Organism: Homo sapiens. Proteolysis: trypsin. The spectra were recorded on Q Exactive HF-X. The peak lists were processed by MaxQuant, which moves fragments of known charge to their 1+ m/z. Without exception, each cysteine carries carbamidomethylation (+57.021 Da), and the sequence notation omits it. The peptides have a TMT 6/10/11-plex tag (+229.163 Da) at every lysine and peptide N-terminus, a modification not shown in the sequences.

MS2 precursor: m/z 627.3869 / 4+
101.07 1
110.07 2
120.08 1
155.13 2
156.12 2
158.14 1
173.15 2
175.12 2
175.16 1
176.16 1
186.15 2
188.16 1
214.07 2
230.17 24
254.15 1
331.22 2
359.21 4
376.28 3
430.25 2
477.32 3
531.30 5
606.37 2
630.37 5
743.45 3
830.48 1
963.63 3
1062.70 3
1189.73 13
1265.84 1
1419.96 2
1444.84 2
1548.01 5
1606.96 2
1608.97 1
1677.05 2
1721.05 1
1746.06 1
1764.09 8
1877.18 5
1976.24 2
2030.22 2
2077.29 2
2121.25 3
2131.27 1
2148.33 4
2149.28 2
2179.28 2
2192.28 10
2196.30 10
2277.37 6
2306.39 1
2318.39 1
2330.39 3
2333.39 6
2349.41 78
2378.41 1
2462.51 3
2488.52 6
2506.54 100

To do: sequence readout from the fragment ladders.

The precursor has m/z 627.3869 and charge 4+, which gives a neutral mass of 2505.518 Da.

y ladder, starting at 19.018 for water plus a proton, read from the C-terminus:
y1 376.28: +357.26 = K(+229.16)
y2 477.32: +101.04 = T
y3 606.37: +129.05 = E
y4 963.63: +357.26 = K(+229.16)
y5 1062.70: +99.07 = V
y6 1419.96: +357.26 = K(+229.16)
y7 1548.01: +128.05 = Q
y8 1677.05: +129.04 = E
y9 1764.09: +87.04 = S
y10 1877.18: +113.09 = L/I
y11 1976.24: +99.06 = V
y12 2077.29: +101.05 = T
y13 2148.33: +71.04 = A
Subtract the last y ion from the whole peptide (MH+): 358.20 = E with the terminal +229.16

b series, read from the N-terminus, starting from a proton (1.007):
b1 359.21: +358.20 = E with the terminal +229.16
b2 430.25: +71.04 = A
b3 531.30: +101.05 = T
b4 630.37: +99.07 = V
b5 743.45: +113.08 = L/I
b6 830.48: +87.03 = S
b 1444.84: +614.36 = a gap that this step does not resolve
b 2030.22: +585.38 = a gap that this step does not resolve
b 2131.27: +101.05 = T
Remaining mass between the last b ion and MH+ - H2O: 357.25 = K(+229.16)

Match: EATVISEQKVKETK, calculated mass 2505.519 Da. The mass differences alone cannot distinguish L from I.

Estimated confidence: confident
Labelled peaks: 376.28 (y1), 477.32 (y2), 606.37 (y3), 963.63 (y4), 1062.70 (y5), 1419.96 (y6), 1548.01 (y7), 1677.05 (y8), 1764.09 (y9), 1877.18 (y10), 1976.24 (y11), 2077.29 (y12), 2148.33 (y13), 359.21 (b1), 430.25 (b2), 531.30 (b3), 630.37 (b4), 743.45 (b5), 830.48 (b6), 1444.84 (b9), 2030.22 (b12), 2131.27 (b13), 1746.06 (y9-H2O), 331.22 (a1), 2506.54 (precursor), 101.07 (imm Q), 230.17 (tag ion)